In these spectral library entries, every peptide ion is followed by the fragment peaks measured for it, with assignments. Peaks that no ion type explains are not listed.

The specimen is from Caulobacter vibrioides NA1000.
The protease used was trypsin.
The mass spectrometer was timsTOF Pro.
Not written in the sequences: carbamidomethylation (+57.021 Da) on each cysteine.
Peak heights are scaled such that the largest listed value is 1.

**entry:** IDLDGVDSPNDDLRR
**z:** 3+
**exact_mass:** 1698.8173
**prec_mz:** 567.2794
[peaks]
434.715 / 0.059 = y7-NH3(2+)
444.303 / 0.074 = y3
457.227 / 0.055 = b4
544.261 / 0.136 = y9(2+)
559.326 / 0.120 = y4
671.305 / 0.055 = y12-NH3(2+)
736.362 / 0.464 = y13(2+)
784.864 / 0.163 = y14-H2O(2+)
972.484 / 0.603 = y8
1243.604 / 0.767 = y11
1358.634 / 0.785 = y12
1471.716 / 1.000 = y13
1586.734 / 0.963 = y14
//
Probability correct: 99%

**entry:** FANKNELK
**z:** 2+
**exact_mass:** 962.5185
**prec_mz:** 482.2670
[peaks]
260.198 / 0.053 = y2
333.154 / 0.095 = b3
357.175 / 0.106 = internal-NEL
364.700 / 0.056 = y6-NH3(2+)
373.211 / 0.039 = y6(2+)
389.233 / 0.059 = y3
503.281 / 0.276 = y4
575.292 / 0.084 = b5
614.350 / 0.043 = y5-NH3
631.375 / 0.185 = y5
687.306 / 0.120 = b6-NH3
704.335 / 0.283 = b6
728.393 / 0.140 = y6-NH3
745.420 / 0.526 = y6
789.423 / 0.037 = a7
800.397 / 0.044 = b7-NH3
816.458 / 0.332 = y7
817.420 / 0.103 = b7
963.525 / 1.000 = precursor
//
Probability correct: 99%

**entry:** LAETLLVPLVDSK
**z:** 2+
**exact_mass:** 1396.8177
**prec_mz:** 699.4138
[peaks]
215.137 / 0.027 = internal-TL
310.211 / 0.128 = internal-LVP
314.167 / 0.026 = b3
328.222 / 0.083 = internal-TLL
349.170 / 0.143 = y3
397.207 / 0.121 = b4-H2O
415.218 / 0.224 = b4
425.238 / 0.067 = internal-PLVD
427.255 / 0.033 = y8-NH3(2+)
448.238 / 0.048 = y4
500.308 / 0.043 = a5
510.294 / 0.121 = b5-H2O
528.304 / 0.108 = b5
561.326 / 0.029 = y5
623.372 / 0.074 = b6-H2O
640.364 / 0.138 = y6-H2O
658.377 / 1.000 = y6
690.418 / 0.046 = precursor-H2O(2+)
757.446 / 0.604 = y7
870.527 / 0.404 = y8
983.614 / 0.170 = y9
1084.647 / 0.034 = y10
//
Probability correct: 99%